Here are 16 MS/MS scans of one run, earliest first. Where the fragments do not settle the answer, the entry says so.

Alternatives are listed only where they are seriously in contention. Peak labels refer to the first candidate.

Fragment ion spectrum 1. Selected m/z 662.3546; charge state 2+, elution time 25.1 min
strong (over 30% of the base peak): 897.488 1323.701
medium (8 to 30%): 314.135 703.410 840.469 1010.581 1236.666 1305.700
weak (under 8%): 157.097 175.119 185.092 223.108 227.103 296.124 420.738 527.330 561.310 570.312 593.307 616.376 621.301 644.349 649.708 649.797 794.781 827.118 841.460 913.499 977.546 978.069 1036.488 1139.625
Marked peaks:
y1 +R: 175.12
y5: 616.38
y6 +S: 703.41
y7 +H: 840.47
y7 2+: 420.74
y8 +G: 897.49
y9 +L: 1010.58
y10 +E: 1139.63
y10 2+: 570.31
y11 +P: 1236.67
b2 +SP: 185.09
b3 +E: 314.14
b6 +LGH: 621.30
y10-H2O 2+: 561.31
b3-H2O: 296.12
a2: 157.10
a6: 593.31
parent: 1323.70
internal PE: 227.10
Putative peptide: SPELGHSTQVLR (prob. 99%)
Modifications: none; Molecular formula: C56H94N18O19; Theoretical neutral mass: 1322.6943 Da; Intensity explained: 88%; Backbone bonds with an ion: 8 of 11; Order not shown by the fragments: T8-L11

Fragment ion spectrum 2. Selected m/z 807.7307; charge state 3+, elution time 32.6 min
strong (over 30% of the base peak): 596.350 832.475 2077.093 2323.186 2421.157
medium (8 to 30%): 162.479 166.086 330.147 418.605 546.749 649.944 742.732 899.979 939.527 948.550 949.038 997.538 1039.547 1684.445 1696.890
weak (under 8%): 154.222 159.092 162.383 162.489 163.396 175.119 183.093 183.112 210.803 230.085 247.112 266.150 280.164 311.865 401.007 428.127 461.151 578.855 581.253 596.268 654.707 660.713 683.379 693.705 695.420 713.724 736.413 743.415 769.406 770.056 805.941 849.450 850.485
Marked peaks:
y1 +R: 175.12
y5: 596.35
y6 +V: 695.42
y7 +H: 832.48
y10 2+ +PVK: 578.86
y15: 1696.89
y18 2+ +PVT: 997.54
b2 +VM[Oxidation]: 247.11
b3 +T[Phospho]: 428.13
y16-H3PO4 2+: 850.49
y18-H3PO4 2+: 948.55
y19-H3PO4: 2077.09
b2-CH4SO: 183.11
b3-H3PO4: 330.15
Putative peptide: VM[Oxidation]T[Phospho]PVTSGKTS[Phospho]PVKHVPQPVR (prob. 60%) / VM[Oxidation]T[Phospho]PVTSGKT[Phospho]SPVKHVPQPVR (prob. 15%) / VM[Oxidation]T[Phospho]PVTS[Phospho]GKTSPVKHVPQPVR (prob. 10%)
The site of the modification is ambiguous.

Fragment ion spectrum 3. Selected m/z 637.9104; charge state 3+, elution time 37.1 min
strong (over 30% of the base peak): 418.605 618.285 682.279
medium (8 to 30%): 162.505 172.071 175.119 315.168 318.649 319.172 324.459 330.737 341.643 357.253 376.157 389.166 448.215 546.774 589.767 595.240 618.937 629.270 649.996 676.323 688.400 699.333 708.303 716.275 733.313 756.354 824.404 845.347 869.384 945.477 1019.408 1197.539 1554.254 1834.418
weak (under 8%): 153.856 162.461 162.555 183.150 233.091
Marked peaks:
y1 +R: 175.12
y3 +GS: 319.17
y4 +E: 448.22
y5 +M[Oxidation]: 595.24
y6 +S: 682.28
y6 2+: 341.64
y7 +Y: 845.35
y9 +SS: 1019.41
b2 2+ +S[Phospho]R: 162.56
y6-CH4SO: 618.29
b6-H3PO4: 708.30
Putative peptide: S[Phospho]RTTS[Phospho]LSSSYSM[Oxidation]EGSR (prob. 30%) / S[Phospho]RTT[Phospho]SLSSSYSM[Oxidation]EGSR (prob. 15%) / S[Phospho]RT[Phospho]TSLSSSYSM[Oxidation]EGSR (prob. 15%) / SRTT[Phospho]S[Phospho]LSSSYSM[Oxidation]EGSR (prob. 10%)
The site of the modification is ambiguous.

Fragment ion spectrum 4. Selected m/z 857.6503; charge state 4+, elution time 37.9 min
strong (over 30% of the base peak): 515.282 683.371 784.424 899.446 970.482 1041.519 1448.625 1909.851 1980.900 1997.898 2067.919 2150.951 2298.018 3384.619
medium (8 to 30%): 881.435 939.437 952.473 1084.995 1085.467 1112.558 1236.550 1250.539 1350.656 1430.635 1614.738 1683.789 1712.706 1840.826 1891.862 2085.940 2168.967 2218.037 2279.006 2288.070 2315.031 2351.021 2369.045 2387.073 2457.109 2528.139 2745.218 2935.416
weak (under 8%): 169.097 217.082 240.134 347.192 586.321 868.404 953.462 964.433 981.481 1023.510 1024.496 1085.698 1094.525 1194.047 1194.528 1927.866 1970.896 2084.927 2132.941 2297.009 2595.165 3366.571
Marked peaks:
y3 +AEK: 347.19
y5 +PA: 515.28
y6 +A: 586.32
y7 +P: 683.37
y8 +T: 784.42
y9 +D: 899.45
y10 +A: 970.48
y11 +A: 1041.52
y12 +A: 1112.56
b11: 1236.55
b13 +PD: 1448.63
b17: 1840.83
b18 +S: 1927.87
b18 2+: 964.43
b20 +AS: 2085.94
b23 +TEA: 2387.07
b23 2+: 1194.05
b27: 2745.22
y9-H2O: 881.44
y10-H2O: 952.47
y10-NH3: 953.46
y11-H2O: 1023.51
y11-NH3: 1024.50
y21-H2O 2+: 981.48
b13-H3PO4: 1350.66
b18-H2O: 1909.85
b19-H2O: 1980.90
b20-H2O: 2067.92
b21-H2O: 2168.97
b21-H2O 2+: 1085.00
b22-H3PO4: 2218.04
b22-H2O: 2298.02
b23-H2O: 2369.05
internal PA: 169.10
internal ES: 217.08
internal APA: 240.13
Putative peptide: TPAES[Phospho]PKTESKPDPPPTSASTEAAADTPAPAAEK (prob. 65%) / T[Phospho]PAESPKTESKPDPPPTSASTEAAADTPAPAAEK (prob. 10%) / TPAESPKTES[Phospho]KPDPPPTSASTEAAADTPAPAAEK (prob. 5%) / TPAESPKT[Phospho]ESKPDPPPTSASTEAAADTPAPAAEK (prob. 5%)
The site of the modification is ambiguous.

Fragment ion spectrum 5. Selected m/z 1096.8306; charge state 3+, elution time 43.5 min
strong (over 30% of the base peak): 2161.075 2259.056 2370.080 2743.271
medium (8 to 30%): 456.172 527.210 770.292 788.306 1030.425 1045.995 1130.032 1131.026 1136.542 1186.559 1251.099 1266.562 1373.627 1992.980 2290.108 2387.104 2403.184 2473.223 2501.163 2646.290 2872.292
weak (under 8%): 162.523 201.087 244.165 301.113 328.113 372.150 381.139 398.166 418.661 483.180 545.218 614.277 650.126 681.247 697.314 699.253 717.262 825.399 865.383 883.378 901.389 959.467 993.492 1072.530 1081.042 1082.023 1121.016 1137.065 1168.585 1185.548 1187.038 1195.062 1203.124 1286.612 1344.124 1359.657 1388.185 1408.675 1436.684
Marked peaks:
y2 +PK: 244.17
y11: 1266.56
y20 2+: 1046.00
y22 +PA: 2259.06
y22 2+: 1130.03
y24 +IE: 2501.16
y24 2+: 1251.10
y25 2+ +A: 1286.61
y26 2+ +D: 1344.12
y29 +GAG: 2872.29
y29 2+: 1436.68
b6: 545.22
b8 +GD: 717.26
b9 +A: 788.31
b10 +I: 901.39
b11 +E: 1030.43
y11-H3PO4: 1168.59
y20-H3PO4: 1992.98
y22-H3PO4: 2161.08
y22-H3PO4 2+: 1081.04
y22-H2O 2+: 1121.02
y23-H3PO4: 2290.11
y23-H2O: 2370.08
y23-H2O 2+: 1185.55
y24-H3PO4: 2403.18
y27-H3PO4: 2646.29
b3-H2O: 328.11
b5-H2O: 456.17
b6-H2O: 527.21
b8-H2O: 699.25
b9-H2O: 770.29
b10-H2O: 883.38
internal EA: 201.09
internal GAGD: 301.11
Putative peptide: ESEAGAGDAIEPAPAAEGEAAKPEGEATKET[Phospho]PK (prob. 75%) / ESEAGAGDAIEPAPAAEGEAAKPEGEAT[Phospho]KETPK (prob. 15%)
The site of the modification is ambiguous.

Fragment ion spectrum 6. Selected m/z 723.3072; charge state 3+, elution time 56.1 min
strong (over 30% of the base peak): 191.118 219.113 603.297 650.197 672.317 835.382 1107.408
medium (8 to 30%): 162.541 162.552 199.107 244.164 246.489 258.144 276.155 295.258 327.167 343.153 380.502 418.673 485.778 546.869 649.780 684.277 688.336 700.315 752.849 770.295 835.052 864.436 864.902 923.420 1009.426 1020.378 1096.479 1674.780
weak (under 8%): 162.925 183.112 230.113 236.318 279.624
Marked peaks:
y2 +EK: 276.16
y5 +PTE: 603.30
y6 +S[Phospho]: 770.30
y8 +SY: 1020.38
y9 +S: 1107.41
b2 +FA: 219.11
y2-H2O: 258.14
y6-H3PO4: 672.32
y7-H3PO4: 835.38
y10-H3PO4: 1096.48
a2: 191.12
internal PT: 199.11
internal TQ: 230.11
internal PTQ: 327.17
Putative peptide: FASPTQSGPTSSSYS[Phospho]PTEEK (prob. 90%)
Modifications: phosphorylation on S15; Molecular formula: C89H135N22O39P; Theoretical neutral mass: 2166.8994 Da; Intensity explained: 58%; Backbone bonds with an ion: 6 of 19; Order not shown by the fragments: F1-A2, S3-S11, S13-Y14, P16-E18, E19-K20

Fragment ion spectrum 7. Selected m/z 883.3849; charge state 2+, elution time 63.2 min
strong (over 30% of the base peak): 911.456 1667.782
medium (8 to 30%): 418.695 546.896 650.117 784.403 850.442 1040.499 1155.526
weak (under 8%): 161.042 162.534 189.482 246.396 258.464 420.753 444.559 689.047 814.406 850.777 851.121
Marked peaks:
y7: 814.41
y8 +P: 911.46
y9 +E: 1040.50
y10 +D: 1155.53
Putative peptide: S[Phospho]VSSGLDEPGPVEQER (prob. 40%) / SVSS[Phospho]GLDEPGPVEQER (prob. 30%) / SVS[Phospho]SGLDEPGPVEQER (prob. 20%)
The site of the modification is ambiguous.

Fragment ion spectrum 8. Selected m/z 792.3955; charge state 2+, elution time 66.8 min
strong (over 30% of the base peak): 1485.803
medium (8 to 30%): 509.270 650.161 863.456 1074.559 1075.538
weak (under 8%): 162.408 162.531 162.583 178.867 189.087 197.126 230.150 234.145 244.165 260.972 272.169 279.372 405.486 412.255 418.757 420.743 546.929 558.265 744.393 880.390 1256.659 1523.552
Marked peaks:
y2 +SK: 234.15
y4 +FQ: 509.27
y8: 863.46
y10 +PN: 1074.56
b2 +TK: 230.15
y12-H3PO4: 1256.66
b4-H3PO4: 412.26
Putative peptide: TKLS[Phospho]PNPSAVFQSK (prob. 90%)
Modifications: phosphorylation on S4; Molecular formula: C67H111N18O24P; Theoretical neutral mass: 1582.7756 Da; Intensity explained: 28%; Backbone bonds with an ion: 5 of 13; Order not shown by the fragments: T1-K2, L3-S4, P5-N6, P7-V10, F11-Q12, S13-K14

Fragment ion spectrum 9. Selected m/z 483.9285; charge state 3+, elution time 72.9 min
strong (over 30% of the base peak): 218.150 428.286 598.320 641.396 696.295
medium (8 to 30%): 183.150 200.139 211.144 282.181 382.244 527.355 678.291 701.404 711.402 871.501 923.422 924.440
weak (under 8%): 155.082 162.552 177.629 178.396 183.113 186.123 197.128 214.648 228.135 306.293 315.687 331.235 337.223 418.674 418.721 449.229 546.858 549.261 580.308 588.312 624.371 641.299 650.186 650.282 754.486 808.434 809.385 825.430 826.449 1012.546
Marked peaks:
y2 +AK: 218.15
y3 +I: 331.24
y4 +P: 428.29
y4 2+: 214.65
y5 +V: 527.36
y6 +N: 641.40
y7 +L: 754.49
b2 +KA: 200.14
b6: 696.30
b7 +L: 809.39
b8 +N: 923.42
y6-NH3: 624.37
b2-NH3: 183.11
b4-H3PO4: 382.24
b6-H3PO4: 598.32
b6-H2O: 678.29
b7-H3PO4: 711.40
internal PI-CO: 183.15
internal VP: 197.13
internal PI: 211.14
internal LN: 228.14
internal PIA: 282.18
Putative peptide: KAS[Phospho]ISELNVPIAK (prob. 85%) / KASIS[Phospho]ELNVPIAK (prob. 10%)
The site of the modification is ambiguous.
Modifications: phosphorylation on S3; Molecular formula: C61H109N16O22P; Theoretical neutral mass: 1448.7640 Da; Intensity explained: 76%; Backbone bonds with an ion: 7 of 12; Order not shown by the fragments: K1-A2, S3-E6, A12-K13

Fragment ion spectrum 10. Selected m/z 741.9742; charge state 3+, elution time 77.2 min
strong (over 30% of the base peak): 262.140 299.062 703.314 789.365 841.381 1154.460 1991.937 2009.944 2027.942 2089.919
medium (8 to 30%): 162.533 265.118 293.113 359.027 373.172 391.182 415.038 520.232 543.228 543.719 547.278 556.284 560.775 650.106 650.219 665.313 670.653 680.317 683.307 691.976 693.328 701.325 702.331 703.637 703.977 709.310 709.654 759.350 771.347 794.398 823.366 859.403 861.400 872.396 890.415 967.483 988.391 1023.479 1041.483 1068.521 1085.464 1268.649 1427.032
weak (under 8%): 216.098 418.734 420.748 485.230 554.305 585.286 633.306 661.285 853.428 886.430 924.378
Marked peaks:
y2 +DK: 262.14
y3 +E: 391.18
y4 +E: 520.23
y5 +L: 633.31
y8 +TSS[Phospho]: 988.39
y9 2+ +P: 543.23
b2 +EY: 293.11
b6: 701.33
b8 +GT: 859.40
y3-H2O: 373.17
y6-H3PO4: 702.33
y7-H3PO4: 789.37
y8-H3PO4: 890.42
y10-H3PO4: 1154.46
b6-H2O: 683.31
b8-H2O: 841.38
a2: 265.12
parent-H3PO4 3+: 709.31
internal SAG: 216.10
Putative peptide: EYLHSAGTIS[Phospho]PTSS[Phospho]LEEDK (prob. 90%) / EYLHSAGTIS[Phospho]PTS[Phospho]SLEEDK (prob. 5%)
The site of the modification is ambiguous.
Modifications: phosphorylation on S10 and phosphorylation on S14; Molecular formula: C88H140N22O41P2; Theoretical neutral mass: 2222.9022 Da; Intensity explained: 33%; Backbone bonds with an ion: 9 of 18; Order not shown by the fragments: E1-Y2, L3-A6, G7-T8, I9-S10, T12-S14, D18-K19

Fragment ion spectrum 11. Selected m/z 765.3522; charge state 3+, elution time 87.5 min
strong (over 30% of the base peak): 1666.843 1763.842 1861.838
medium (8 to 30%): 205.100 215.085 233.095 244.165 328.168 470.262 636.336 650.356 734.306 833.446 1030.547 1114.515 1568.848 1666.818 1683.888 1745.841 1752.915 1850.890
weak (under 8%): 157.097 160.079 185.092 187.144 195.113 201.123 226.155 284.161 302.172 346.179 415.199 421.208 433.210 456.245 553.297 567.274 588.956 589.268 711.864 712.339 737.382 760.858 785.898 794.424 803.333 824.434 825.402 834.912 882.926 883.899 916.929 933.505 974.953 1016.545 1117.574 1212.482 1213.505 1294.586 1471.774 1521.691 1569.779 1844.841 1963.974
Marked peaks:
y2 +PK: 244.17
y4 +PE: 470.26
y6 +PS[Phospho]: 734.31
y10: 1212.48
y16: 1861.84
b2 +MT: 233.10
b3 +I: 346.18
b4 +S: 433.21
y2-H2O: 226.16
y6-H3PO4: 636.34
y7-H3PO4: 803.33
y10-H3PO4: 1114.52
y15-H3PO4: 1666.82
y16-H3PO4: 1763.84
y17-H3PO4: 1850.89
y18-H3PO4: 1963.97
b2-H2O: 215.09
b3-H2O: 328.17
b4-H2O: 415.20
a2: 205.10
internal SP-CO: 157.10
internal SP: 185.09
internal PP: 195.11
internal IS: 201.12
internal TIS-H2O: 284.16
internal TIS: 302.17
internal PPPE: 421.21
internal PETK: 456.25
internal PPETK: 553.30
Putative peptide: MTISPPPETKPTLS[Phospho]PS[Phospho]PEPK (prob. 90%) / MTISPPPETKPT[Phospho]LSPS[Phospho]PEPK (prob. 10%)
The site of the modification is ambiguous.
Modifications: phosphorylation on S14 and phosphorylation on S16; Molecular formula: C95H158N22O37P2S; Theoretical neutral mass: 2293.0354 Da; Intensity explained: 62%; Backbone bonds with an ion: 7 of 19; Order not shown by the fragments: M1-T2, P5-K10, P11-S14, P15-S16, P17-E18, P19-K20

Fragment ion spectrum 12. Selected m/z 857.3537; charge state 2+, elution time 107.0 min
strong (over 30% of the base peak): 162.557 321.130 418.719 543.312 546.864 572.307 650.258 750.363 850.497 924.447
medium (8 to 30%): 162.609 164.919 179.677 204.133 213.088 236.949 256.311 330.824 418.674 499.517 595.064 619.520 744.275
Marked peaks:
y2 +GK: 204.13
y5 +PLE: 543.31
y8 +PPL: 850.50
Putative peptide: SS[Phospho]PSEES[Phospho]PPLPLEGK (prob. 30%) / S[Phospho]SPSEES[Phospho]PPLPLEGK (prob. 10%) / SSPS[Phospho]EES[Phospho]PPLPLEGK (prob. 10%) / S[Phospho]S[Phospho]PSEESPPLPLEGK (prob. 5%)
The site of the modification is ambiguous.

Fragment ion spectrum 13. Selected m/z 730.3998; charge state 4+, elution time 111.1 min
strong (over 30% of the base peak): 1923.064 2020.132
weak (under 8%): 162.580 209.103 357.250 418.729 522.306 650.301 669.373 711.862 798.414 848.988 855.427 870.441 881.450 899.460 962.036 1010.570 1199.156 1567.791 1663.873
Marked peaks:
y3 +PLK: 357.25
y15 2+: 848.99
y17 +PE: 1923.06
y17 2+: 962.04
y18 +P: 2020.13
y18 2+: 1010.57
y21 2+ +FET: 1199.16
b2 +AH: 209.10
b5 +SLL: 522.31
b6 +F: 669.37
b7 +E: 798.41
b8 +T: 899.46
b8-H2O: 881.45
Putative peptide: AHSLLFETPPEYQGSRPLPVTIQPLK (prob. 90%)
Modifications: none; Molecular formula: C135H212N34O38; Theoretical neutral mass: 2917.5702 Da; Intensity explained: 93%; Backbone bonds with an ion: 8 of 25; Order not shown by the fragments: A1-H2, S3-L5, P10-E11, Y12-Q23, P24-K26

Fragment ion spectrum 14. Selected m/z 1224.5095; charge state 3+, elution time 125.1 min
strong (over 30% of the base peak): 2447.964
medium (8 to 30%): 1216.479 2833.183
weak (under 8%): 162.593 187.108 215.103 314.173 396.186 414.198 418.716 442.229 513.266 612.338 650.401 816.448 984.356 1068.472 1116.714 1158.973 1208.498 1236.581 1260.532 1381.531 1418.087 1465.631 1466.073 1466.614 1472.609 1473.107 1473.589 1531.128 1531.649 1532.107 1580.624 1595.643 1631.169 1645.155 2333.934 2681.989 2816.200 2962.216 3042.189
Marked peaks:
y7: 816.45
y23 2+: 1466.07
b2 +DV: 215.10
b3 +V: 314.17
b5 +AG: 442.23
b6 +A: 513.27
b7 +V: 612.34
b14: 1472.61
y20-H3PO4 2+: 1260.53
y23-H3PO4: 2833.18
y24-H3PO4: 2962.22
y24-H2O: 3042.19
y25-H3PO4 2+: 1531.13
a2: 187.11
Putative peptide: DVVAGAVEPTDEEC[Carbamidomethyl]EWQS[Phospho]DREEEDLAEDLQK (prob. 85%)
Modifications: carbamidomethylation on C14 and phosphorylation on S18; Molecular formula: C148H228N39O66PS; Theoretical neutral mass: 3670.5142 Da; Intensity explained: 27%; Backbone bonds with an ion: 8 of 30; Order not shown by the fragments: D1-V2, A4-G5, P9-C14, E15-D24, L25-K31

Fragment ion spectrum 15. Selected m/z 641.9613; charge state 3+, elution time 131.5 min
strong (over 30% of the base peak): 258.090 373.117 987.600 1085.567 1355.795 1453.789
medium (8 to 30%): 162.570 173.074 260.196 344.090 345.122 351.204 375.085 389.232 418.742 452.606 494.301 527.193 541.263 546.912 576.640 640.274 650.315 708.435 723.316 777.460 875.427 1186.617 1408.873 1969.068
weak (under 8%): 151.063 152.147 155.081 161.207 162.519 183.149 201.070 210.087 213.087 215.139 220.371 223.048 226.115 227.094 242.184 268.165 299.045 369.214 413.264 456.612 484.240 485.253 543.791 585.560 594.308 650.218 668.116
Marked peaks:
y2 +LK: 260.20
y6: 708.44
y7 +S[Phospho]: 875.43
y9 +PL: 1085.57
y10 +T: 1186.62
y13 +PGI: 1453.79
b2 +S[Phospho]M: 299.05
y2-H2O: 242.18
y7-H3PO4: 777.46
y7-H3PO4 2+: 389.23
y9-H3PO4: 987.60
y9-H3PO4 2+: 494.30
y13-H3PO4: 1355.80
b2-H3PO4: 201.07
b3-H3PO4: 258.09
b4-H3PO4: 373.12
b6-H3PO4: 527.19
b7-H3PO4: 640.27
internal PG: 155.08
internal DP: 213.09
internal IT: 215.14
internal PGI: 268.17
internal PGIT: 369.21
Putative peptide: S[Phospho]MGDPGITPLS[Phospho]PTHILK (prob. 99%)
Modifications: phosphorylation on S1 and phosphorylation on S11; Molecular formula: C78H132N20O30P2S; Theoretical neutral mass: 1922.8614 Da; Intensity explained: 64%; Backbone bonds with an ion: 7 of 16; Order not shown by the fragments: S1-M2, G3-D4, P5-I7, P9-L10, P12-I15, L16-K17

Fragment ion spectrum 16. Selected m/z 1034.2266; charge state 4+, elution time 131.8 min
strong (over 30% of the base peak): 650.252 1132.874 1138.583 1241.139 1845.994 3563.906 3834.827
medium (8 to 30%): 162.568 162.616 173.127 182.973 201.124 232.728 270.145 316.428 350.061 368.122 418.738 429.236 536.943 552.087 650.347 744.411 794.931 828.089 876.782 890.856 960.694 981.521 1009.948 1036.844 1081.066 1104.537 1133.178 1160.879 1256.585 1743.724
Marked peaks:
y14 2+: 794.93
y17 +GSL: 1845.99
y20 2+ +SLD: 1081.07
y21 2+ +D: 1138.58
y31 3+: 1132.87
b2 +SL: 201.12
b3 +S[Phospho]: 368.12
b3-H3PO4: 270.15
a2: 173.13
Putative peptide: SLS[Phospho]PSSVSSDSTYEM[Oxidation]GFDSLDGSLHNLRPSMSGLHLVK (prob. 45%)

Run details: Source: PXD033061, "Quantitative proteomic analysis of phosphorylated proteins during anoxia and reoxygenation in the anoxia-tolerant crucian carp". Species sampled: Carassius carassius. The sample: material: brain; extract: phosphopeptides (TiO2 enrichment). The protease used was trypsin. Measured on Q Exactive.